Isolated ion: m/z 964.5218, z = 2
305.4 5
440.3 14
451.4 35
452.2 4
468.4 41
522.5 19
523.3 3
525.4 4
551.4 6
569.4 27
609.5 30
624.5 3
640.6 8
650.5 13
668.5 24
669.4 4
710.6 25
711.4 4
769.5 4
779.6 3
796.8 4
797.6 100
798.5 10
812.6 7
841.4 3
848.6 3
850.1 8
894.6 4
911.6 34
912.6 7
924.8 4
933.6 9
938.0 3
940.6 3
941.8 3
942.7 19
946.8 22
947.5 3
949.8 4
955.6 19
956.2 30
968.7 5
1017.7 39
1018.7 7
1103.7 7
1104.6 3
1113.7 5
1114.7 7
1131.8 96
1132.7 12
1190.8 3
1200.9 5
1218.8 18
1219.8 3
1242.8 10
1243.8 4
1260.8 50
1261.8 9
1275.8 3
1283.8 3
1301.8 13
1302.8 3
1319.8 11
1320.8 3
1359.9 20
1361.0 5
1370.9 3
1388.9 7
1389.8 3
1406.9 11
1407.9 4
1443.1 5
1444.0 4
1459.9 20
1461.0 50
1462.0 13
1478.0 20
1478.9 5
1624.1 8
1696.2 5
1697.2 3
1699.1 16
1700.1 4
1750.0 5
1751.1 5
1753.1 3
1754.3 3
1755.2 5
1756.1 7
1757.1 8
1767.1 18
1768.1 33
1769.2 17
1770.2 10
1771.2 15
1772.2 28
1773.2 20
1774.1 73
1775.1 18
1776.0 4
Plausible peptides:
1. [TMTpro]-YTVENGYSTSAK[TMTpro] (prob. 99%)
PTMs: a TMTpro tag on the N-terminus and a TMTpro tag on K12
Chemical formula: C73[13C]14H136N16[15N]4O28
Monoisotopic mass: 1927.0184 Da
Mass error: +5.5 ppm
Bond coverage: 10 of 11
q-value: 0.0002
Organism: Homo sapiens
Order taken from the database: Y7-S8
Peak identities: 797.6 = y5 or b4; 1131.8 = y8; 1461.0 = y11; 1260.8 = y9; 468.4 = b1; 1017.7 = y7; 451.4 = y1; 911.6 = b5; 609.5 = y3; 569.4 = b2; 710.6 = y4; 668.5 = b3; 1359.9 = y10; 955.6 = prec-H2O++; 522.5 = y2; 942.7 = y6-H2O; 1218.8 = b8; 440.3 = a1; 1301.8 = b9-H2O; 650.5 = b3-H2O; 1462.0 = y11 M+1; 1132.7 = y8 M+1; 1406.9 = b10; 1319.8 = b9; 1242.8 = y9-H2O; 1261.8 = y9 M+1; 640.6 = a3; 1103.7 = a7; 912.6 = b5 M+1; 1388.9 = b10-H2O; 1018.7 = y7 M+1; 551.4 = b2-H2O; 1361.0 = y10 M+1; 968.7 = b6; 452.2 = y1 M+1; 1407.9 = b10 M+1; 669.4 = b3 M+1; 711.4 = y4 M+1; 769.5 = a4; 894.6 = b5-NH3; 1219.8 = b8 M+1; 1320.8 = b9 M+1; 1190.8 = a8; 523.3 = y2 M+1; 940.6 = a6

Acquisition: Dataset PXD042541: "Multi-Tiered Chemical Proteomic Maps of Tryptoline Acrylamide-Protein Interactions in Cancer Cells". The sample was taken from Homo sapiens. Conditions of this sample: strain: Ramos; material: cells. Proteins were digested with trypsin. The method of fragmentation was CID. Fragments were measured at unit resolution, so match them within 0.5 m/z.